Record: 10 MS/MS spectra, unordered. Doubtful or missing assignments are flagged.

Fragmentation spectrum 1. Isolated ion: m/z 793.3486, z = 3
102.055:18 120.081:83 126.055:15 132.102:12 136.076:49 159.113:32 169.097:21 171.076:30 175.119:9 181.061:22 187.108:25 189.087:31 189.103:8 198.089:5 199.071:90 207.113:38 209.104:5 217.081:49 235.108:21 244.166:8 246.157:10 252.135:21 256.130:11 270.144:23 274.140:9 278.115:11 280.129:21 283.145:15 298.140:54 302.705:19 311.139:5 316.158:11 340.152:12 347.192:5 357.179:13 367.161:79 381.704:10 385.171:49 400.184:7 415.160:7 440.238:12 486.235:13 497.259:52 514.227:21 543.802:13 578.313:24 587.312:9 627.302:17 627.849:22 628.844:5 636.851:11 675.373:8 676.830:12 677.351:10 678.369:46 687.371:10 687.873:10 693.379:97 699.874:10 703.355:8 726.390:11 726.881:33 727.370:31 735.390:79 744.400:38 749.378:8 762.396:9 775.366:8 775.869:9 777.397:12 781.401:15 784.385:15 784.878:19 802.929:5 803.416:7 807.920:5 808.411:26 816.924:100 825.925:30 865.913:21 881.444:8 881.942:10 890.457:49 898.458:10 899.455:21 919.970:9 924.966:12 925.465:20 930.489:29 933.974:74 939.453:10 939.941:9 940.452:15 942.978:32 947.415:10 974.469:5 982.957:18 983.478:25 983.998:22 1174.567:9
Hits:
#1 ESVS[+79.9663]FYNTVSRPAS[+79.9663]PVGGHRA | tentative
#2 ESVSFYNTVS[+79.9663]RPAS[+79.9663]PVGGHRA | doubtful
#3 ES[+79.9663]VSFYNTVSRPAS[+79.9663]PVGGHRA | doubtful
#4 ESVSFY[+79.9663]NTVSRPAS[+79.9663]PVGGHRA | doubtful
The doubt is over which residue is modified.
Neutral mass: 2377.024 Da
Peak assignments (top candidate): 102.055 [a1] | 120.081 [imm F] | 136.076 [imm Y] | 159.113 [int SV-CO] | 169.097 [int PA] | 187.108 [int SV] | 189.087 [a2] | 199.071 [b2-H2O] | 217.081 [b2] | 246.157 [y2] | 278.115 [int YN] | 283.145 [int FY-CO] | 298.140 [b3-H2O] | 311.139 [int FY] | 347.192 [y7++] | 381.704 [y8-H3PO4++] | 385.171 [b4-H3PO4] | 440.238 [y4] | 497.259 [y5] | 543.802 [y11-H3PO4++] | 587.312 [y12-H3PO4++] | 627.302 [y12-H2O++] | 636.851 [y13-H3PO4++] | 676.830 [y13-H2O++] | 687.371 [y14-H3PO4++] | 687.873 [y14-H3PO4++ iso1] | 693.379 [y7] | 727.370 [y14-H2O++] | 744.400 [y15-H3PO4++] | 762.396 [y8-H3PO4] | 784.385 [y15-H2O++] | 784.878 [y15-NH3++] | 825.925 [y16-H3PO4++] | 865.913 [y16-H2O++] | 899.455 [y17-H3PO4++] | 930.489 [y10-H3PO4] | 939.453 [y17-H2O++] | 939.941 [y17-NH3++] | 982.957 [y18-H3PO4++]

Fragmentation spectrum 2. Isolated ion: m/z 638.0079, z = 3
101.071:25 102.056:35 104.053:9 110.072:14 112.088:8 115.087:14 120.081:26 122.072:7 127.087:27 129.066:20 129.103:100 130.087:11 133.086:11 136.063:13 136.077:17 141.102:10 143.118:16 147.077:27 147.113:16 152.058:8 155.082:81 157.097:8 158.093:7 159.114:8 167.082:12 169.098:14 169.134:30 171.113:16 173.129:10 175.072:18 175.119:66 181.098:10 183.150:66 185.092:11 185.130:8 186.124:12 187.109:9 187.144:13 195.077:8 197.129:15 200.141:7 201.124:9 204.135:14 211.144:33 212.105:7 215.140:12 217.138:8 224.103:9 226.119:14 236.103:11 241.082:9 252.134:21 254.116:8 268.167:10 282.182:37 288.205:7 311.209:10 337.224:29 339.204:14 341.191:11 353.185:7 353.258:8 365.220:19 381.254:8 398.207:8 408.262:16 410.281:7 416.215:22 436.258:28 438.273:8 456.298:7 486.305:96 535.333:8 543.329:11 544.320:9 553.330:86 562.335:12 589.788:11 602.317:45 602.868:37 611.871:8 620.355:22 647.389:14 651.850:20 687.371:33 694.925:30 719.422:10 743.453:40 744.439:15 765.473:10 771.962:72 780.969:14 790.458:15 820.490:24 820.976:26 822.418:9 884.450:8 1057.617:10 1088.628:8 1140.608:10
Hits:
#1 SSPGPLAVPSRPVT[+79.9663]PTLR | fairly confident
Calculated monoisotopic mass: 1910.9979 Da
Error: +2.1 ppm
Backbone bonds with an ion: 7 of 17
Neutral mass: 1911.002 Da
Peak assignments: 112.088 [imm R-NH3] | 147.077 [a2] | 158.093 [y1-NH3] | 175.072 [b2] | 175.119 [y1] | 186.124 [y3-H2O++] | 252.134 [int PGP] | 254.116 [b3-H2O] | 268.167 [int GPL] | 282.182 [int PLA] | 288.205 [y2] | 339.204 [int GPLA] | 365.220 [int PGPL] | 381.254 [int PLAV] | 436.258 [int PGPLA] | 486.305 [y4] | 553.330 [y10-H3PO4++] | 602.317 [y10++] | 602.868 [y11-H3PO4++] | 651.850 [y11++] | 687.371 [y12++] | 694.925 [y13-H3PO4++] | 743.453 [y14-H3PO4++] | 771.962 [y15-H3PO4++] | 820.490 [y16-H3PO4++]

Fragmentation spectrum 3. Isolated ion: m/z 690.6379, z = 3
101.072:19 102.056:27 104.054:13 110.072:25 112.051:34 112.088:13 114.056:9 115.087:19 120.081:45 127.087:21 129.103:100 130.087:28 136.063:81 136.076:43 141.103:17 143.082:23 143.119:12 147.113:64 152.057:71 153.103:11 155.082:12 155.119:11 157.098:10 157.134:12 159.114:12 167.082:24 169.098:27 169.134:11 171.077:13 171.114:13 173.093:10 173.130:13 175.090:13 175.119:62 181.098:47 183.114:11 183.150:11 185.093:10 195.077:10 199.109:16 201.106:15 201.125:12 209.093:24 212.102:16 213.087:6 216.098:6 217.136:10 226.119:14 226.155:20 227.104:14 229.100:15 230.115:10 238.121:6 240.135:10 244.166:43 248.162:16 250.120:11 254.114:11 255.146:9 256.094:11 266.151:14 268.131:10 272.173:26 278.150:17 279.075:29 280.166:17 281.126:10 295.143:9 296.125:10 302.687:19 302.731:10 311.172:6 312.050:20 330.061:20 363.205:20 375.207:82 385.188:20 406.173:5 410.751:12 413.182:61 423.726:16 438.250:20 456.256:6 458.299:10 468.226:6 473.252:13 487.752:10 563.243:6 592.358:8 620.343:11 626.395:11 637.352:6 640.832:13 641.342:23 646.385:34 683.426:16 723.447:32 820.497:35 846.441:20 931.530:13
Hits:
#1 [+42.0106]-ANNTIT[+79.9663]PSSSEPEMTQIK | doubtful
#2 [+42.0106]-ANNT[+79.9663]ITPSSSEPEMTQIK | doubtful
#3 VS[+79.9663]EMHEAPQHRQASEPR via the M+1 peak | doubtful
Neutral mass: 2068.892 Da
Peak assignments (top candidate): 101.072 [imm Q] | 102.056 [imm E] | 104.054 [imm M] | 114.056 [b1] | 129.103 [y1-H2O] | 130.087 [y1-NH3] | 147.113 [y1] | 423.726 [y7++] | 620.343 [y5] | 846.441 [y7]

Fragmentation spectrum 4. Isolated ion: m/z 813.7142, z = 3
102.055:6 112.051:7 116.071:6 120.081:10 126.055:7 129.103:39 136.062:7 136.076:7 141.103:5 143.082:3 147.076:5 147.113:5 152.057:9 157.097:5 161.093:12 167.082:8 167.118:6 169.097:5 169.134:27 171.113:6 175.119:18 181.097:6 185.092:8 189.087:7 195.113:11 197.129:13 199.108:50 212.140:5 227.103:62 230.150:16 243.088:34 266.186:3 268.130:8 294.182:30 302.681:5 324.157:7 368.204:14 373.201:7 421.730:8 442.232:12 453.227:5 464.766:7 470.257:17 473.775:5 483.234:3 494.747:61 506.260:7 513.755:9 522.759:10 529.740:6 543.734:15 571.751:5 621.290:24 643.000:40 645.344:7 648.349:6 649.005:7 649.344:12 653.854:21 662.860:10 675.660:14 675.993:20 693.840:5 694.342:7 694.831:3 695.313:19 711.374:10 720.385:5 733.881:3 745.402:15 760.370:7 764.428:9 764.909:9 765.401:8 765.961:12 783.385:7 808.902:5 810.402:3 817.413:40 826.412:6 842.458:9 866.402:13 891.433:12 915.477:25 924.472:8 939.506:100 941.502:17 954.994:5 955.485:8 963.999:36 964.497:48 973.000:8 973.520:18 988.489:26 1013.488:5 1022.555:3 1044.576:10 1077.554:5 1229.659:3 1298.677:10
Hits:
#1 TSPEPPVPDDQRT[+79.9663]PPPPTFAGR | confident
Calculated monoisotopic mass: 2438.1268 Da
Error: -2.5 ppm
Backbone bonds with an ion: 7 of 21
Neutral mass: 2438.121 Da
Peak assignments: 102.055 [imm E] | 120.081 [imm F] | 161.093 [a2] | 175.119 [y1] | 189.087 [b2] | 268.130 [b3-H2O] | 294.182 [int PPV] | 324.157 [int PEP] | 373.201 [y7++] | 421.730 [y8++] | 470.257 [y9++] | 506.260 [int PPVPD] | 621.290 [int PPVPDD] | 648.349 [y6] | 653.854 [y12-H3PO4++] | 693.840 [y12-H2O++] | 694.342 [y12-H2O++ iso1] | 711.374 [y13-H3PO4++] | 745.402 [y7] | 817.413 [y15-H3PO4++] | 842.458 [y8] | 866.402 [y15++] | 915.477 [y17-H3PO4++] | 939.506 [y9] | 963.999 [y18-H3PO4++] | 964.497 [y18-H3PO4++ iso1] | 1022.555 [y10-H3PO4]

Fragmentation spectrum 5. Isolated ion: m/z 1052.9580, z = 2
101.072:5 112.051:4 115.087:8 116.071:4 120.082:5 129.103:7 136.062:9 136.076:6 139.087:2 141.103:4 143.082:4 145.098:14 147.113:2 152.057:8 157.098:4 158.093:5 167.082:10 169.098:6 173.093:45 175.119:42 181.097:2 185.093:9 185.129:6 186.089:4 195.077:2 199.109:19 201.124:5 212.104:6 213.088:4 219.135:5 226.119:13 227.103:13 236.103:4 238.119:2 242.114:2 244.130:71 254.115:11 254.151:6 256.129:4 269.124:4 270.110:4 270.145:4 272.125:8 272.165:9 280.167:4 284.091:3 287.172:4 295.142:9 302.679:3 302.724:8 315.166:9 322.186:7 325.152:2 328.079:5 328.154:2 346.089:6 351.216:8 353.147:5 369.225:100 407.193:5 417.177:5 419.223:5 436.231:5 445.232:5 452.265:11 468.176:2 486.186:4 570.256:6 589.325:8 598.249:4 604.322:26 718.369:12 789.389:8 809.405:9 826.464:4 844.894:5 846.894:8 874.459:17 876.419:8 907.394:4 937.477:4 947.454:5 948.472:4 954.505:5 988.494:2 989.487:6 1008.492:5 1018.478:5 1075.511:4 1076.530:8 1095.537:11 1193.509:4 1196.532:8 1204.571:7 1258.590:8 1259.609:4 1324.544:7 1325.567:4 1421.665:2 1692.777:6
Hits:
#1 TAAAPSSYYSAQGYHT[+79.9663]PPR | confident
Calculated monoisotopic mass: 2103.9051 Da
Error: -1.8 ppm
Backbone bonds with an ion: 7 of 18
Neutral mass: 2103.901 Da
Peak assignments: 101.072 [imm Q] | 115.087 [int AA-CO] | 136.076 [imm Y] | 141.103 [int AP-CO] | 143.082 [int AA] | 145.098 [a2] | 157.098 [int PS-CO] | 158.093 [y1-NH3] | 167.082 [int PS-H2O] | 169.098 [int AP] | 173.093 [b2] | 175.119 [y1] | 185.093 [int PS] | 186.089 [int QG] | 226.119 [b3-H2O] | 238.119 [int APS-H2O] | 244.130 [b3] | 254.115 [int PSS-H2O] | 256.129 [int APS] | 272.125 [int PSS] | 287.172 [a4] | 315.166 [b4] | 351.216 [y3-H2O] | 369.225 [y3] | 452.265 [y4-H3PO4] | 589.325 [y5-H3PO4] | 598.249 [int PSSYY] | 809.405 [y7-H3PO4] | 846.894 [y15-H3PO4++] | 907.394 [y7] | 937.477 [y8-H3PO4] | 1008.492 [y9-H3PO4] | 1095.537 [y10-H3PO4] | 1193.509 [y10] | 1258.590 [y11-H3PO4] | 1421.665 [y12-H3PO4] | 1692.777 [y15-H3PO4]

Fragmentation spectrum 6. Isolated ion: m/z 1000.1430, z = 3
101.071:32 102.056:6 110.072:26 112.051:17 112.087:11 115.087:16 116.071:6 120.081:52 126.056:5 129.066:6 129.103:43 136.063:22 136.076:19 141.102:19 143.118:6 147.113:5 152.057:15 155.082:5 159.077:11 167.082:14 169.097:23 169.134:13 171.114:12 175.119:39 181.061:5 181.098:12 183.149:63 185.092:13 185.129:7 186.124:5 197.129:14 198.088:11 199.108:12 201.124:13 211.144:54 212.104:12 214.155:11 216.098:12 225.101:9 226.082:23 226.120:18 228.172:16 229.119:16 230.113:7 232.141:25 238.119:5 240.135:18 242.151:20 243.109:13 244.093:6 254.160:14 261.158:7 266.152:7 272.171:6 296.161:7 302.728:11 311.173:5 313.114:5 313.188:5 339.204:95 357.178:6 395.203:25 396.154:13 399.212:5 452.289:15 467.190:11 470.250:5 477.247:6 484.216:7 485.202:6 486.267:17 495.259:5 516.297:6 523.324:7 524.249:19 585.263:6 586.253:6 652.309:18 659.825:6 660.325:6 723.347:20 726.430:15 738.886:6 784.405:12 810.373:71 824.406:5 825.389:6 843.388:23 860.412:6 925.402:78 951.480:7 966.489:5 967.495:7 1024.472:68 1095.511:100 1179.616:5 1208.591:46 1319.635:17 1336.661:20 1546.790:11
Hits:
#1 QNSTATKEPSVAGT[+79.9663]PLQIAVDSAQEYGR | tentative
#2 QNSTATKEPS[+79.9663]VAGTPLQIAVDSAQEYGR | tentative
The doubt is over which residue is modified.
Neutral mass: 2997.407 Da
Peak assignments (top candidate): 101.071 [a1] | 102.056 [imm E] | 112.087 [imm R-NH3] | 129.066 [int AG] | 136.076 [imm Y] | 143.118 [int VA-CO] | 159.077 [int SA] | 167.082 [int PS-H2O] | 171.114 [int VA] | 175.119 [y1] | 183.149 [int PL-CO] | 185.092 [int PS] | 185.129 [int IA] | 211.144 [int PL] | 214.155 [int LQ-CO] | 225.101 [b2-H2O] | 226.082 [b2-NH3] | 232.141 [y2] | 242.151 [int LQ] | 243.109 [b2] | 313.114 [b3-NH3] | 313.188 [int QIA] | 339.204 [int PLQ] | 357.178 [b7-H2O++] | 395.203 [y3] | 452.289 [int PLQI] | 484.216 [b5-H2O] | 485.202 [b5-NH3] | 523.324 [int PLQIA] | 524.249 [y4] | 585.263 [b6-H2O] | 586.253 [b6-NH3] | 652.309 [y5] | 659.825 [y12-H2O++] | 660.325 [y12-NH3++] | 723.347 [y6] | 810.373 [y7] | 843.388 [b8-NH3] | 860.412 [b8] | 925.402 [y8] | 967.495 [prec-H3PO4+++] | 1024.472 [y9] | 1095.511 [y10] | 1208.591 [y11] | 1319.635 [y12-NH3] | 1336.661 [y12] | 1546.790 [y14]

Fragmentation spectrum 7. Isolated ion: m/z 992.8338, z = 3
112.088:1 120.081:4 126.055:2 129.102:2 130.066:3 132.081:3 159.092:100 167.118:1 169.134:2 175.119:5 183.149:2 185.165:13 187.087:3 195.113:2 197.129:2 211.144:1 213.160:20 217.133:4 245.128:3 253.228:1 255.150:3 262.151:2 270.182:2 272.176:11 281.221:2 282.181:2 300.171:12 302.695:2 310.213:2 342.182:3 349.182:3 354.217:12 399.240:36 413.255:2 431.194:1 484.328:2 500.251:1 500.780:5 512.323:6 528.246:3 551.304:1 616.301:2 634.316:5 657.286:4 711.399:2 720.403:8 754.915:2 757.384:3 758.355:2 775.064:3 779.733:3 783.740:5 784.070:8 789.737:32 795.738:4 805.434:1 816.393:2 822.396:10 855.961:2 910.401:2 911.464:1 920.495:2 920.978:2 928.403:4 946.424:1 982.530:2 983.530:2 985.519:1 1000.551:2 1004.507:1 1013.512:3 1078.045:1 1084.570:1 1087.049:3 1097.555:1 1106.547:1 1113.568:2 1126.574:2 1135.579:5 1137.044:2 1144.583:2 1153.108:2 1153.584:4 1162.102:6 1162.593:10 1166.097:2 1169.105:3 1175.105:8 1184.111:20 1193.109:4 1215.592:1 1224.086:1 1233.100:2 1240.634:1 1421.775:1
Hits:
#1 VLWLPPFGEETTS[+79.9663]PVAATPIRPSTSSR | fairly confident
Calculated monoisotopic mass: 2975.4794 Da
Error: +0.1 ppm
Backbone bonds with an ion: 10 of 26
Neutral mass: 2975.480 Da
Peak assignments: 112.088 [imm R-NH3] | 120.081 [imm F] | 159.092 [imm W] | 167.118 [int PP-CO] | 169.134 [int PV-CO] | 175.119 [y1] | 183.149 [int LP-CO] | 185.165 [a2] | 195.113 [int PP] | 197.129 [int PV] | 211.144 [int LP] | 213.160 [b2] | 217.133 [int PF-CO] | 245.128 [int PF] | 262.151 [y2] | 272.176 [int LW-CO] | 300.171 [int LW] | 342.182 [int PPF] | 349.182 [y3] | 399.240 [b3] | 413.255 [int LWL] | 431.194 [int PFGE] | 484.328 [a4] | 500.780 [y9++] | 512.323 [b4] | 528.246 [int PPFGE] | 551.304 [y10++] | 616.301 [y6-H2O] | 634.316 [y6] | 657.286 [int PPFGEE] | 711.399 [y14-H2O++] | 720.403 [y14++] | 754.915 [y15-H3PO4++] | 805.434 [y16-H3PO4++] | 855.961 [y17-H3PO4++] | 983.530 [y9-NH3] | 1000.551 [y9] | 1013.512 [y20-H3PO4++] | 1084.570 [y10-NH3] | 1087.049 [y21-H3PO4++] | 1135.579 [y22-H3PO4++] | 1184.111 [y23-H3PO4++] | 1224.086 [y23-H2O++] | 1233.100 [y23++] | 1240.634 [y24-H3PO4++] | 1421.775 [y14-H2O]

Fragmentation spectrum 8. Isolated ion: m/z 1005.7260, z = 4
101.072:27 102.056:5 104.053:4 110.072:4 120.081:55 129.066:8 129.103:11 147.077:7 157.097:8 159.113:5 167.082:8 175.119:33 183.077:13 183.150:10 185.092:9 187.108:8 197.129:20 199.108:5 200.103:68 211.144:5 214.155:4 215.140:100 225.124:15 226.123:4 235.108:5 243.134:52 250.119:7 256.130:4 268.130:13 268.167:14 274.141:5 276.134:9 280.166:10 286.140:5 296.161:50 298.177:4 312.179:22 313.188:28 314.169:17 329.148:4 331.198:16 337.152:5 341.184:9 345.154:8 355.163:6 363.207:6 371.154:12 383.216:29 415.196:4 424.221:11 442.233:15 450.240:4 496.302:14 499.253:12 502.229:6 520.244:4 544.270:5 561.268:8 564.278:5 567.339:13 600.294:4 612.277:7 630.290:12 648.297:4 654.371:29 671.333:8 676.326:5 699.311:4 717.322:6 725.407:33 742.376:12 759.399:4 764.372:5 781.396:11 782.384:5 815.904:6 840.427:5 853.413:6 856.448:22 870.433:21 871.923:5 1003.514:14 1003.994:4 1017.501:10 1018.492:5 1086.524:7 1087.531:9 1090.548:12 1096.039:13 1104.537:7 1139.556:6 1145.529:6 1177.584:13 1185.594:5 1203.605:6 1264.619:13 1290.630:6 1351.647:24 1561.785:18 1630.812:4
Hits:
#1 EIAQPTGDKTAAQFSVSPSTFQS[+79.9663]PISSSSFMASALAHR | fairly confident
Calculated monoisotopic mass: 4018.8772 Da
Error: -0.6 ppm
Backbone bonds with an ion: 17 of 37
Neutral mass: 4018.875 Da
Peak assignments: 101.072 [imm Q] | 102.056 [a1] | 104.053 [imm M] | 110.072 [imm H] | 120.081 [imm F] | 157.097 [int SP-CO] | 159.113 [int SV-CO] | 167.082 [int SP-H2O] | 175.119 [y1] | 183.150 [int PI-CO] | 185.092 [int SP] | 187.108 [int SV] | 199.108 [int PT] | 200.103 [int AQ] | 211.144 [int PI] | 215.140 [a2] | 225.124 [b2-H2O] | 235.108 [int FS] | 243.134 [b2] | 256.130 [int PTG] | 268.130 [int PST-H2O] | 274.141 [int SVS] | 276.134 [int QF] | 280.166 [int PIS-H2O] | 286.140 [int PST] | 296.161 [b3-H2O] | 298.177 [int PIS] | 312.179 [y2] | 313.188 [int IAQ] | 314.169 [b3] | 363.207 [y7++] | 383.216 [y3] | 424.221 [b4-H2O] | 442.233 [b4] | 496.302 [y4] | 499.253 [int PTGDK] | 561.268 [int PSTFQ] | 567.339 [y5] | 654.371 [y6] | 676.326 [y13++] | 725.407 [y7] | 764.372 [b15-H2O++] | 781.396 [y15++] | 815.904 [y16-H3PO4++] | 856.448 [y8] | 1003.514 [y9] | 1003.994 [y19-H3PO4++] | 1090.548 [y10] | 1096.039 [y21-H3PO4++] | 1139.556 [y22-H3PO4++] | 1177.584 [y11] | 1264.619 [y12] | 1351.647 [y13] | 1561.785 [y15] | 1630.812 [y16-H3PO4]

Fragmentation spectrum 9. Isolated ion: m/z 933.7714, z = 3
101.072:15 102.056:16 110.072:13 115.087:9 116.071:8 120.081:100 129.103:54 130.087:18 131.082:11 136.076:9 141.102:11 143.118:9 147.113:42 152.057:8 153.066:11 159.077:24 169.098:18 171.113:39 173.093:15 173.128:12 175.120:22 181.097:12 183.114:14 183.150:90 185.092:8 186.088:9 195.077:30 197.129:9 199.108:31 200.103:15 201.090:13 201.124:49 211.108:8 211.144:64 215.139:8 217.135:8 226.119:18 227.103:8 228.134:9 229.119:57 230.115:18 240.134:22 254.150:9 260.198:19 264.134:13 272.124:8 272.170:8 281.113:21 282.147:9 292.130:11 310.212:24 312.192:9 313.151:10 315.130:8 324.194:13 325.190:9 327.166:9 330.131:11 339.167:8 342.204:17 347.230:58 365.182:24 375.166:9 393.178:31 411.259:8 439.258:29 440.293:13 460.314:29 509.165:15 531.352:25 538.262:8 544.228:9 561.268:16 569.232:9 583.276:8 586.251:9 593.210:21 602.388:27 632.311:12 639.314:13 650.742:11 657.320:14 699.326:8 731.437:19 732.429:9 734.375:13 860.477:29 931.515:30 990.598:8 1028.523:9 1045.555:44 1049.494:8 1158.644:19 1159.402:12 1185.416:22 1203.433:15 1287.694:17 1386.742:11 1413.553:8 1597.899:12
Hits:
#1 ST[+79.9663]PT[+79.9663]PAASGTATPIVELNAEEAALSLK | doubtful
#2 STPT[+79.9663]PAAS[+79.9663]GTATPIVELNAEEAALSLK | doubtful
#3 S[+79.9663]TPT[+79.9663]PAASGTATPIVELNAEEAALSLK | doubtful
#4 S[+79.9663]T[+79.9663]PTPAASGTATPIVELNAEEAALSLK | doubtful
The doubt is over which residue is modified.
Neutral mass: 2798.292 Da
Peak assignments (top candidate): 102.056 [imm E] | 129.103 [y1-H2O] | 130.087 [y1-NH3] | 147.113 [y1] | 230.115 [int AAS] | 240.134 [int PAA] | 260.198 [y2] | 272.124 [int EAA] | 310.212 [int PIV] | 312.192 [int TPI] | 315.130 [int NAE] | 324.194 [int IVE-H2O] | 327.166 [int PAAS] | 330.131 [int AEE] | 342.204 [int IVE] | 347.230 [y3] | 411.259 [int TPIV] | 439.258 [int PIVE] | 460.314 [y4] | 531.352 [y5] | 602.388 [y6] | 731.437 [y7] | 860.477 [y8] | 931.515 [y9] | 1028.523 [y10-NH3] | 1045.555 [y10] | 1158.644 [y11] | 1185.416 [b12-H2O] | 1203.433 [b12] | 1287.694 [y12] | 1386.742 [y13]

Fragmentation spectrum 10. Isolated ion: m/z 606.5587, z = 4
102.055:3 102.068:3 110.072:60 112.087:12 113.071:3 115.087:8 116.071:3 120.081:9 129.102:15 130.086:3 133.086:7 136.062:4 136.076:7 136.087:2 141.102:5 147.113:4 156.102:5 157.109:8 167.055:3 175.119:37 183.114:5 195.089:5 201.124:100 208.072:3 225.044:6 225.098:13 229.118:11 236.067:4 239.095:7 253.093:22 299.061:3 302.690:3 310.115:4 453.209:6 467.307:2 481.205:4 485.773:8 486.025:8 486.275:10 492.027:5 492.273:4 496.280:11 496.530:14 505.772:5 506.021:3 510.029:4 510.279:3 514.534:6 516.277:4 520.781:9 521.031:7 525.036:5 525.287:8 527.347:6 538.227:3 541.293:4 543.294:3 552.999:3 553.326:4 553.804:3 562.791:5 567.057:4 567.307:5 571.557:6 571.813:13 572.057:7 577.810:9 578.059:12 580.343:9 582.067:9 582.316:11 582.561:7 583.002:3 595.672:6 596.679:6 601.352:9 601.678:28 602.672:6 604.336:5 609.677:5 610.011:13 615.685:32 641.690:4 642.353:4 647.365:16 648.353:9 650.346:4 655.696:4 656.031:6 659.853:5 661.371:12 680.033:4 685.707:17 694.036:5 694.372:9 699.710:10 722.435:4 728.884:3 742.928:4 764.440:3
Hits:
#1 DIDHGMISVRPPSRPAS[+79.9663]PVRR | leaning
#2 DIDHGMISVRPPS[+79.9663]RPASPVRR | doubtful
The doubt is over which residue is modified.
Neutral mass: 2422.206 Da
Peak assignments (top candidate): 110.072 [imm H] | 112.087 [imm R-NH3] | 157.109 [y1-H2O] | 175.119 [y1] | 201.124 [a2] | 229.118 [b2] | 310.115 [int DHG] | 453.209 [a4] | 481.205 [b4] | 520.781 [y18++++] | 521.031 [y18++++ iso1] | 527.347 [y4] | 538.227 [b5] | 562.791 [b10++] | 582.067 [prec-H3PO4++++] | 582.316 [prec-H3PO4++++ iso1] | 601.352 [y11-H3PO4++] | 648.353 [y17+++] | 650.346 [y11++] | 694.036 [y18+++] | 694.372 [y18+++ iso1] | 764.440 [y7-H3PO4]

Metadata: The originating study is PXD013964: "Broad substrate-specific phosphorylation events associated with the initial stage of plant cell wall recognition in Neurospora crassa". The sample under study is from Neurospora crassa. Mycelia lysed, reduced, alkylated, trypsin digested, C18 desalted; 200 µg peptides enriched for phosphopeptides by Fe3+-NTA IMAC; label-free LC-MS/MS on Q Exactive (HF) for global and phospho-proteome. Proteolysis: trypsin.